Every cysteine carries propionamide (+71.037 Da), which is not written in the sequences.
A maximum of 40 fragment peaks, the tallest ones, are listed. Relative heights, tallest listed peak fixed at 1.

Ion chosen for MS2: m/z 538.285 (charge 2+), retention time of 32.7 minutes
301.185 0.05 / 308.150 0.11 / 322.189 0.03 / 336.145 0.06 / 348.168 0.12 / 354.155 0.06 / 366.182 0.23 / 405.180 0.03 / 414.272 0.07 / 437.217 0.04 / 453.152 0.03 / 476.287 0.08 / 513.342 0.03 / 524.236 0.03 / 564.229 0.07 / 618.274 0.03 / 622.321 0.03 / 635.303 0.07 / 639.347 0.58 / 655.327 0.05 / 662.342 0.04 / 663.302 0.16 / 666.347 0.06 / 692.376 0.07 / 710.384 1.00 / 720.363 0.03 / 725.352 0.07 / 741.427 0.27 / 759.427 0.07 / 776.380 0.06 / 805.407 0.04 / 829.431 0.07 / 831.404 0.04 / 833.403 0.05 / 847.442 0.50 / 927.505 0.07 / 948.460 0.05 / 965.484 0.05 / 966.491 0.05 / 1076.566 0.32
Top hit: DIHAYTSLR
Confidence: 99%
Source protein: Isoform 2 of Zinc finger FYVE domain-containing protein 21 (ZFYVE21, Q9BQ24-2) | Location: 178-186 | Organism: Homo sapiens | Measured neutral mass: 1074.555 Da | Residues whose order the peaks leave open: D1-I2, T6-R9
Identified fragments: internal IHA (322.189); b3-18 (348.168); b3 (366.182); b4 (437.217); y4 (476.287); y5-17 (622.321); y5 (639.347); y6-18 (692.376); y6 (710.384); y7-18 (829.431); y7 (847.442)

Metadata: The sample was sourced from Homo sapiens. Recorded for this sample: material: cerebral cortex; clinical group: Alzheimer disease; extract: sarkosyl-insoluble fraction. The proteins were cleaved with trypsin. Data acquired on timsTOF Pro.